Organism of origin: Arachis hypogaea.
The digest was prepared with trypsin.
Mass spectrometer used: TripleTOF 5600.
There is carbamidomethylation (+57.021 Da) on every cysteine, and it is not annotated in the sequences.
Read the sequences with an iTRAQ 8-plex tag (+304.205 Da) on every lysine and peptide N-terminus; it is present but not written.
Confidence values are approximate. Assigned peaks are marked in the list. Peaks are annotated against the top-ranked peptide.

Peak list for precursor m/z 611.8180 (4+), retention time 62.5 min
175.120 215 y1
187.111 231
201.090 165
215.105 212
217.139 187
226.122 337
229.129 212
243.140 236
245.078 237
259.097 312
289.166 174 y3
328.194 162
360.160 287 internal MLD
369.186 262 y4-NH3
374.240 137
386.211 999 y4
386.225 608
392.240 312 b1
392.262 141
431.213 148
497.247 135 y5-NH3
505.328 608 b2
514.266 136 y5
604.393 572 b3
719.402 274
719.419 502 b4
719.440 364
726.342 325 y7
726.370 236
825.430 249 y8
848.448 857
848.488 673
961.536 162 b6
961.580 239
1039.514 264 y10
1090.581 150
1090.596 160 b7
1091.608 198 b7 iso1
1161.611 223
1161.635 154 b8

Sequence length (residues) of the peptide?
Number of residues: 20.

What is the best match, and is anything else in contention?
SIVDELEAMLDVVDPQPGGR
How sure: 0.99
Runners-up: none in contention

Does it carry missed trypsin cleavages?
None present.

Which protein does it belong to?
BAG domain-containing protein (Ahy_B03g067376, A0A445A6Q1), residues 377 to 396; it is shared, with other genes numbering 1.

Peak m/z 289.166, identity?
m/z 289.166 corresponds to y3, i.e. the last 3 residues (GGR), charge 1+.

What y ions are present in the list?
y1, y3, y4, y5, y7, y8 and y10.